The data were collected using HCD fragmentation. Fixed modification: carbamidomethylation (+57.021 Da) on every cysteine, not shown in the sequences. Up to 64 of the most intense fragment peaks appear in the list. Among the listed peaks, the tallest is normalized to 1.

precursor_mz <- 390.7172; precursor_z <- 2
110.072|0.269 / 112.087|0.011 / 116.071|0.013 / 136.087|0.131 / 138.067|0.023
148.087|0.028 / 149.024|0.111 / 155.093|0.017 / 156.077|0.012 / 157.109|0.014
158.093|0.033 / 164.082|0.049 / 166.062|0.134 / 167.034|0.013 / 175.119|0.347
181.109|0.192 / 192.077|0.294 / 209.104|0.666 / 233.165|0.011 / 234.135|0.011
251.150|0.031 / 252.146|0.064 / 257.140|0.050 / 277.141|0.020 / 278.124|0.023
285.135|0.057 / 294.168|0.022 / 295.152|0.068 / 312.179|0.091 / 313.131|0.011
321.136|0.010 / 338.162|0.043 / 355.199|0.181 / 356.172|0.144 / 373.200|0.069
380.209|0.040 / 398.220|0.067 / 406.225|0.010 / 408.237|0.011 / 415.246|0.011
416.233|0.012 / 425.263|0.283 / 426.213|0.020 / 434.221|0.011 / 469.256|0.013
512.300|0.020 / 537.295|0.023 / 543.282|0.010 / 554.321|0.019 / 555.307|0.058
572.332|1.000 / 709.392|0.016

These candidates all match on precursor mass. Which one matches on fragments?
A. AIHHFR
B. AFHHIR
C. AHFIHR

Which one? C, AHFIHR.

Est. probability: 0.99
Peak labels:
ion	m/z
y1	175.119
y2	312.179
y3	425.263
y4	572.332
y5	709.392
y5²⁺	355.199
b2	209.104
b3	356.172
b4	469.256
y1-H2O	157.109
y1-NH3	158.093
y2-H2O	294.168
y2-NH3	295.152
y3-NH3	408.237
y4-H2O	554.321
y4-NH3	555.307
b3-H2O	338.162
a2	181.109
IH internal	251.150
HF-CO internal	257.140
HF internal	285.135
HFI internal	398.220
H immonium	110.072
R-NH3 immonium	112.087